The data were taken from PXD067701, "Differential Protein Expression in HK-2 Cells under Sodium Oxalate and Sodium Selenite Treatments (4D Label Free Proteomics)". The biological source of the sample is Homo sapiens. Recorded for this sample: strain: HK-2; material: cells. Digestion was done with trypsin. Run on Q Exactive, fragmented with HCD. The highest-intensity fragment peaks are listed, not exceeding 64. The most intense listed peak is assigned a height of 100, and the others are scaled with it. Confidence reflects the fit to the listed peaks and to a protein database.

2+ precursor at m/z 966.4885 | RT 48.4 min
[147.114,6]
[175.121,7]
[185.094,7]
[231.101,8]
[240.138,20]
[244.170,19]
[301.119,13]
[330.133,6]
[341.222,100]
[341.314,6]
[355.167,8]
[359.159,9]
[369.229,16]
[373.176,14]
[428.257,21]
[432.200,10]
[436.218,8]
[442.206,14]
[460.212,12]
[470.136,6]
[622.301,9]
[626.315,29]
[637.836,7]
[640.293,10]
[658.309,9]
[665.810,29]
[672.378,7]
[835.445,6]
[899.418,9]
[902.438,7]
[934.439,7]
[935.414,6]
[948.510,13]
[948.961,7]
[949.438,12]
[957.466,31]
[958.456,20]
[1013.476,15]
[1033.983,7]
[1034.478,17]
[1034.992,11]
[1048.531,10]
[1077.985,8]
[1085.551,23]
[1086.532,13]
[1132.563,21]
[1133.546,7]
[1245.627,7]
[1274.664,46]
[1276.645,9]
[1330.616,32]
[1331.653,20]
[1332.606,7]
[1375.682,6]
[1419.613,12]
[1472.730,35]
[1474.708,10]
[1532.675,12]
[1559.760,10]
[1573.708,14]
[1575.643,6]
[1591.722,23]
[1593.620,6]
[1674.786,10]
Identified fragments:
y1: 147.11
int(SP): 185.09
int(ET): 231.10
b2-H2O: 240.14
y2: 244.17
y3: 341.22
b3-H2O: 355.17
b3: 373.18
y4: 428.26
b4-H2O: 442.21
b4: 460.21
y11++: 637.84
b6-H2O: 640.29
b6: 658.31
y6: 672.38
parent-H2O++: 957.47
y9: 1048.53
y11: 1274.66
y12: 1375.68
y13: 1472.73
y14: 1559.76
b14-H2O: 1573.71
b14: 1591.72
y15: 1674.79
Rank 1: EKDSPTPETFQMLSPPK - 99%
Theoretical neutral mass: 1930.9346 Da
Precursor error: +14.4 ppm
Neutral mass: 1930.962 Da